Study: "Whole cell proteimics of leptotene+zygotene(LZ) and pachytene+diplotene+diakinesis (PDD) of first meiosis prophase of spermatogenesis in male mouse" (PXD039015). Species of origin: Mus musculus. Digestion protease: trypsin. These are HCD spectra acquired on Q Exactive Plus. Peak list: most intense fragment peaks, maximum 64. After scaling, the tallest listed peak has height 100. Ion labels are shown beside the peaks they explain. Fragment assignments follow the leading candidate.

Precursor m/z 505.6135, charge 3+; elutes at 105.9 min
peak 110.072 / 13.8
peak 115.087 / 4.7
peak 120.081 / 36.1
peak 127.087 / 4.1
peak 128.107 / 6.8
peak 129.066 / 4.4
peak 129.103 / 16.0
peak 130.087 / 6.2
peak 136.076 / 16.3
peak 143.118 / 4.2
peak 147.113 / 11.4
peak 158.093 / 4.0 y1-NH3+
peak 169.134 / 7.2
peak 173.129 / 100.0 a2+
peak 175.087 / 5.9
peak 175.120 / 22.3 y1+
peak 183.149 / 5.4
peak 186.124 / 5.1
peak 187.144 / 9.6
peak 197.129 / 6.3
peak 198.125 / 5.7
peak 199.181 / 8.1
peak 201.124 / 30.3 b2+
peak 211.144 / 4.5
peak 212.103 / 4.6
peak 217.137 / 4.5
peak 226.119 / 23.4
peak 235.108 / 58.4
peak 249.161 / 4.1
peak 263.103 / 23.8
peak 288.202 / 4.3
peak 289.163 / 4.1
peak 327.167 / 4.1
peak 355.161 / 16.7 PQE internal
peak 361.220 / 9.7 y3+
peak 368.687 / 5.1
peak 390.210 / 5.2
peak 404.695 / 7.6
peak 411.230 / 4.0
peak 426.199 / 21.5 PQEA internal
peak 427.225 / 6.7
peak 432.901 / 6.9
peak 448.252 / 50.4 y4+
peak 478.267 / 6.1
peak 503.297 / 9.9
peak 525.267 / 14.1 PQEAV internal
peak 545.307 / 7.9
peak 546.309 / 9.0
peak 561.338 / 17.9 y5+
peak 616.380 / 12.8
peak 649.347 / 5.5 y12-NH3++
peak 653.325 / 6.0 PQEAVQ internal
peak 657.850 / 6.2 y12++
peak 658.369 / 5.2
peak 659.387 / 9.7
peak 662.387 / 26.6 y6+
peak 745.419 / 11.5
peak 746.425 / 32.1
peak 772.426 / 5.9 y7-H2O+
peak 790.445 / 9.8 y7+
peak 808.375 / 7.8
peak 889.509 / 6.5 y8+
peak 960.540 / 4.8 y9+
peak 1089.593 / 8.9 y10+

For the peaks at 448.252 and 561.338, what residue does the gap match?
Observed difference: 113.086. Matching residue: leucine or isoleucine (L/I). Residue mass: 113.084.

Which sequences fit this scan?
1) SIPQEAVQTLSSVR (confident, 99%)

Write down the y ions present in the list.
y1, y3, y4, y5, y6, y7, y8, y9, y10 and y12.